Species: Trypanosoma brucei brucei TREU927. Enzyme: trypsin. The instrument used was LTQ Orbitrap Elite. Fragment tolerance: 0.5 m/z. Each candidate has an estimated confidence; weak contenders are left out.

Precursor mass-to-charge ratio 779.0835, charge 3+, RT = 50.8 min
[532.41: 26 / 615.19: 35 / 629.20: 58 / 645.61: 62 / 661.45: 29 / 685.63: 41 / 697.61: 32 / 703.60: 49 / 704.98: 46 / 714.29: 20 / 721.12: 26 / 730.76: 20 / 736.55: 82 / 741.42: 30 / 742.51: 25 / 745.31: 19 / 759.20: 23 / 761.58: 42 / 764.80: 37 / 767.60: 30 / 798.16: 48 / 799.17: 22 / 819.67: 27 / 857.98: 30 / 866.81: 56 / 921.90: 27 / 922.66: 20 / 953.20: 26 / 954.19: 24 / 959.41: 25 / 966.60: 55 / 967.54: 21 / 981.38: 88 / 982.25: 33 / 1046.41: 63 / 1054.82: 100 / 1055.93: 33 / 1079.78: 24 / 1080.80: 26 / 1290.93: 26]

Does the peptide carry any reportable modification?
No modification to report.

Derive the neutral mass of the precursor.
2334.229 Da, which is the difference m/z − 1.00728 multiplied by 3.

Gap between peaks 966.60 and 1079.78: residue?
The two peaks differ by 113.18; this matches leucine or isoleucine (L/I), residue mass 113.08.

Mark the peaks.
y4 = 532.41, b12^2 = 629.20, y11^2 = 645.61, y5 = 661.45, b13^2 = 685.63, y18^3 = 703.60, y12^2 = 714.29, b20^3 = 721.12, y19^3 = 736.55, b7 = 741.42, b14^2 = 759.20, y14^2 = 798.16, y15^2 = 866.81, b18^2 = 959.41, y8 = 966.60, y8+i = 967.54, y17^2 = 981.38, y18^2 = 1054.82, y9 = 1079.78

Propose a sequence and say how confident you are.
{"GAVFTQHPAHPLLFSAELFPR": "99%"}